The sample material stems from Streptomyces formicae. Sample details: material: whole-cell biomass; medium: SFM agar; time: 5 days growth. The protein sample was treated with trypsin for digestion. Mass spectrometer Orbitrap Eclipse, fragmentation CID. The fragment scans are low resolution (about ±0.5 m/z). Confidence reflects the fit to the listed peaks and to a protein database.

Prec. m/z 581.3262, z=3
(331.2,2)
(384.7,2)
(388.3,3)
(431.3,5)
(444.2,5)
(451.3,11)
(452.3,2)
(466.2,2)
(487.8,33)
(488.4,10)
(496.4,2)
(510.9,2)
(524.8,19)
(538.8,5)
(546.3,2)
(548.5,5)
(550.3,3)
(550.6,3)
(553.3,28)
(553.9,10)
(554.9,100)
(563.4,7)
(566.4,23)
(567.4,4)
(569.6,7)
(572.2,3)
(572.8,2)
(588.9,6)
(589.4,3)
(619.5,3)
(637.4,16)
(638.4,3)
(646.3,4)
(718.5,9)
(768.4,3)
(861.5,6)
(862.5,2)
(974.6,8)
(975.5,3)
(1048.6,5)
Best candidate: [TMTpro]-AQLDELMADK[TMTpro]
Confidence in the match: 0.99
Calculated mass: 1740.9577 Da
Error: -0.5 ppm
Share of listed intensity explained: 46%
Bond coverage: 6 of 9
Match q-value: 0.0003
Protein match: Adenylosuccinate lyase (KY5_0401, A0A291Q115)
Position in protein: 436-445
Organism: Streptomyces formicae
Measured neutral mass: 1740.957 Da
Fragment ions:
m/z 431.3: b5^2
m/z 451.3: y1
m/z 452.3: y1 M+1
m/z 487.8: b6^2
m/z 553.3: b7^2
m/z 563.4: y7^2
m/z 566.4: y2
m/z 567.4: y2 M+1
m/z 588.9: b8^2
m/z 589.4: a3
m/z 619.5: y3-H2O
m/z 637.4: y3
m/z 638.4: y3 M+1
m/z 646.3: b9^2
m/z 768.4: y4
m/z 861.5: b5
m/z 862.5: b5 M+1
m/z 974.6: b6
m/z 975.5: b6 M+1